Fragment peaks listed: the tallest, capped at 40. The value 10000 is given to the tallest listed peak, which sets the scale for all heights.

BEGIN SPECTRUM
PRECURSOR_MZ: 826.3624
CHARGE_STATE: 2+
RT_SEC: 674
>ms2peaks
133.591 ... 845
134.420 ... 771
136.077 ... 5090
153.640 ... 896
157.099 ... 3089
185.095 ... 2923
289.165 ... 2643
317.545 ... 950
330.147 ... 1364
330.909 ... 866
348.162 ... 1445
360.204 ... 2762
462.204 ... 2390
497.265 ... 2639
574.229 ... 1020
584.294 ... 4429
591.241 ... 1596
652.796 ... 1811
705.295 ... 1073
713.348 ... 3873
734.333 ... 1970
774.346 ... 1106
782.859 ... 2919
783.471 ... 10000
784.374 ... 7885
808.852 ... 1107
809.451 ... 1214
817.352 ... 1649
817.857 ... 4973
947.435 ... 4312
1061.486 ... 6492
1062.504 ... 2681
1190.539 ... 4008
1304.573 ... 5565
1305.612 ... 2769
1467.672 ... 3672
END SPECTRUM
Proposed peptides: {"SPYNENYAESHAGGR": "99%"}
Elemental formula: C69H98N22O26
Precursor mass error: +4.8 ppm
Intensity explained: 79%
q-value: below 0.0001
Protein match: Aldehyde ferredoxin oxidoreductase (C3Y92_10990, A0A4P6I1Q1)
Order taken from the database: G13-R15
Fragment ions: {"imm(Y)": 136.077, "a2": 157.099, "b2": 185.095, "y3": 289.165, "b3-18": 330.147, "b3": 348.162, "y4": 360.204, "b4": 462.204, "y5": 497.265, "b5-17": 574.229, "y6": 584.294, "b5": 591.241, "y12^2": 652.796, "b6": 705.295, "y7": 713.348, "y13^2": 734.333, "y14-17^2": 774.346, "y14^2": 782.859, "y8": 784.374, "prec-18^2": 817.352, "prec-17^2": 817.857, "y9": 947.435, "y10": 1061.486, "y11": 1190.539, "y12": 1304.573, "y13": 1467.672}

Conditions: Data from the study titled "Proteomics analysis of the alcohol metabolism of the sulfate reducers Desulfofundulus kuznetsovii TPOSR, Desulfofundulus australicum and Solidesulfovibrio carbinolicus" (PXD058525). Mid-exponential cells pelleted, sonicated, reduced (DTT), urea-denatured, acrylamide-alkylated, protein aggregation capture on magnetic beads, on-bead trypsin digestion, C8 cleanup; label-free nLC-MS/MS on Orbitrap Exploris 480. Experimental condition: material: cells; genotype: wild type; treatment: electron donor: ethanol; dose: 20 mM; medium: sulfate basal medium with cobalt and vitamin B12; time: mid-exponential phase. Proteins were proteolysed with trypsin. Fragmentation by HCD; spectra measured on Orbitrap Exploris 480.